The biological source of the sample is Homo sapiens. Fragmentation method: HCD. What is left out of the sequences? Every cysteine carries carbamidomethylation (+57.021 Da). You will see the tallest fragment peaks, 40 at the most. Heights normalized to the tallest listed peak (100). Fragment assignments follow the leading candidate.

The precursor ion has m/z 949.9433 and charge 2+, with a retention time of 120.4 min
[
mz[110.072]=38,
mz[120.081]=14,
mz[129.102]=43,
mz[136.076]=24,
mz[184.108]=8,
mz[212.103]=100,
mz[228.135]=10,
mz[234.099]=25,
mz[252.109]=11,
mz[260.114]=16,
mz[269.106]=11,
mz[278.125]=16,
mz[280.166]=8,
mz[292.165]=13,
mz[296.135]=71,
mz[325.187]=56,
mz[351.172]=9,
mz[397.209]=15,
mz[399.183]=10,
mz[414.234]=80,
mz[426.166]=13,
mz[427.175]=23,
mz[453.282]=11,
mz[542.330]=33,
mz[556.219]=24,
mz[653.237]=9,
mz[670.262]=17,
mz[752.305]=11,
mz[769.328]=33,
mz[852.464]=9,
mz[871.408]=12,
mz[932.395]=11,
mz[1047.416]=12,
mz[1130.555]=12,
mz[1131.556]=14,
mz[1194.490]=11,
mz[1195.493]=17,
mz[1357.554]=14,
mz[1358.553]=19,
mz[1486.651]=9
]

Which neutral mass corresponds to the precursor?
(m/z − 1.00728) × 2 = 1897.872 Da.

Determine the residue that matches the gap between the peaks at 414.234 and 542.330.
The gap equals 128.096 and corresponds to lysine (K), which has a residue mass of 128.095.

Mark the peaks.
212.103 [int PN], 414.234 [y4], 296.135 [b3], 325.187 [int PNL], 110.072 [immonium H], 769.328 [b7], 542.330 [y5], 556.219 [b5], 136.076 [immonium Y], 427.175 [b4], 1358.553 [b11 isotope], 670.262 [b6], 278.125 [b3-H2O], 397.209 [y4-NH3], 1357.554 [b11], 1131.556 [y9 isotope], 120.081 [immonium F], 292.165 [int YK], 426.166 [int YDF], 1130.555 [y9], 1047.416 [b9], 752.305 [b7-NH3], 1194.490 [b10], 932.395 [b8], 269.106 [int HM], 453.282 [int KPNL], 399.183 [a4], 228.135 [int NL], 653.237 [b6-NH3], 852.464 [y7], 184.108 [int PN-CO]

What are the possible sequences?
GTHMENVYDFYKPNLA
Certainty: 0.99